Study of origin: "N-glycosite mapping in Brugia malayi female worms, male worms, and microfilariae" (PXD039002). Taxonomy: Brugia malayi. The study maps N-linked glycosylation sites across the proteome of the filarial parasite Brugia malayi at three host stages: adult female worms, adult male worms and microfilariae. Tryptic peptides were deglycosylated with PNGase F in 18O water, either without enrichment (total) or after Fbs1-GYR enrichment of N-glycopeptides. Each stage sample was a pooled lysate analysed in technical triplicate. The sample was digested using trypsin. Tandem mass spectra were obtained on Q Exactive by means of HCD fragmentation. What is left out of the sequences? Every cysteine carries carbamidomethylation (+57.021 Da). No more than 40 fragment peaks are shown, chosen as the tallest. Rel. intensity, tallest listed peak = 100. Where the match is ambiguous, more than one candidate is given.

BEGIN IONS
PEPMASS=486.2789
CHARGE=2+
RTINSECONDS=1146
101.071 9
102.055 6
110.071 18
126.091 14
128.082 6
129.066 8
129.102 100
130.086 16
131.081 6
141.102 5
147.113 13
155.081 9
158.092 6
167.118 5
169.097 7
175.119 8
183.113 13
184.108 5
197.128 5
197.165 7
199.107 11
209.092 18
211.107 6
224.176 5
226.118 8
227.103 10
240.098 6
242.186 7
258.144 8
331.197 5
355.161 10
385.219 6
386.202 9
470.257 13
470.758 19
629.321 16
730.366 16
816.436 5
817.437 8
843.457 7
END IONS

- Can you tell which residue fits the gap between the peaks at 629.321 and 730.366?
  The difference is 101.045, which corresponds to threonine (T), residue mass 101.048.

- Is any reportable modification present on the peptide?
  No.

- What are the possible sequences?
  KLTPEQQK
Confidence in the match: high, 99%

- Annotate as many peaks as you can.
  101.071 (imm. Q); 102.055 (imm. E); 129.102 (y1-H2O); 130.086 (y1-NH3); 147.113 (y1); 224.176 (b2-H2O); 242.186 (b2); 258.144 (y2-NH3); 355.161 (internal PEQ); 385.219 (y3-H2O); 386.202 (y3-NH3); 629.321 (y5); 730.366 (y6); 843.457 (y7)

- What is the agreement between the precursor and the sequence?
  Taking 486.2796 as the calculated m/z, the error equals -1.5 ppm.